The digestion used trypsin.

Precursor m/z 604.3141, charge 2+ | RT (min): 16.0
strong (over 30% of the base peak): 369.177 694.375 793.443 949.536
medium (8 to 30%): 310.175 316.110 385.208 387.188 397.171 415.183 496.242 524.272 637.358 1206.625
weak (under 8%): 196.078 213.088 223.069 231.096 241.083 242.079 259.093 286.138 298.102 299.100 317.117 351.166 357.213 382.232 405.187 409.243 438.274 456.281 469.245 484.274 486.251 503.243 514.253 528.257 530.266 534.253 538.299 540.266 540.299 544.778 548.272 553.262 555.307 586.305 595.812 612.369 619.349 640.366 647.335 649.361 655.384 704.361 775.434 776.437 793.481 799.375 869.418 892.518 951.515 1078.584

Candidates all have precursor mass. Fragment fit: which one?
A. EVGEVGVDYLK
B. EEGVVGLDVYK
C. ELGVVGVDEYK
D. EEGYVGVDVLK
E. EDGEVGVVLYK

EEGVVGLDVYK, choice B. b and y ions with a match: 7 for A, 14 for B, 3 for C, 5 for D and 2 for E.

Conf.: 99%
Annotated peaks: y2 at 310.18, y3 at 409.24, y4 at 524.27, y5 at 637.36, y6 at 694.38, y7 at 793.44, y8 at 892.52, y9 at 949.54, y10 at 1078.58, b2 at 259.09, b3 at 316.11, b4 at 415.18, b5 at 514.25, b8 at 799.38, y5-H2O at 619.35, y7-H2O at 775.43, b2-H2O at 241.08, b3-H2O at 298.10, b4-H2O at 397.17, b5-H2O at 496.24, b6-H2O at 553.26, a2 at 231.10, a4 at 387.19, p-NH3++ at 595.81, internal EGV at 286.14, internal EGVV at 385.21